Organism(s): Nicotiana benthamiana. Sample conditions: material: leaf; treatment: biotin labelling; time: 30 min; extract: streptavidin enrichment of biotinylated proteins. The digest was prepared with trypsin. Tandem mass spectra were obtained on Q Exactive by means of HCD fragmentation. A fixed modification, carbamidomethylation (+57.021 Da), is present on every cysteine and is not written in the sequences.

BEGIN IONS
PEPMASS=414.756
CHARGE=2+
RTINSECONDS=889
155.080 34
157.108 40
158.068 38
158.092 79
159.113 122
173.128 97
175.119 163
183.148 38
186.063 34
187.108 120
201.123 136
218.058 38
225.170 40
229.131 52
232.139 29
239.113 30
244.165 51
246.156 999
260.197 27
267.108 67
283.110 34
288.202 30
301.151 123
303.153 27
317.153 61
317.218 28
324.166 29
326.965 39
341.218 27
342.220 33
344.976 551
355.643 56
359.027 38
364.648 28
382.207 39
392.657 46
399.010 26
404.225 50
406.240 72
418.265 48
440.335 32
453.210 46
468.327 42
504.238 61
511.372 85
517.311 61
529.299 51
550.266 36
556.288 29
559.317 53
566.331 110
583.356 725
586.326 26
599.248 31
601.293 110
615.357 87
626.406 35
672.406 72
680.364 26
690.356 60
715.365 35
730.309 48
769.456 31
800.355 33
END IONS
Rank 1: RIVVDAR
Est. probability: 95%
Modified residues: none
Calculated monoisotopic mass: 827.4977 Da
Matched intensity: 44%
Bonds covered: 5 of 6
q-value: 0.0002
Measured neutral mass: 827.497 Da
Peaks accounted for:
246.156	y2
583.356	b5
175.119	y1
566.331	b5-NH3
158.092	y1-NH3
406.240	precursor-NH3 2+
672.406	y6
559.317	y5
229.131	y2-NH3
468.327	b4
157.108	y1-H2O
440.335	a4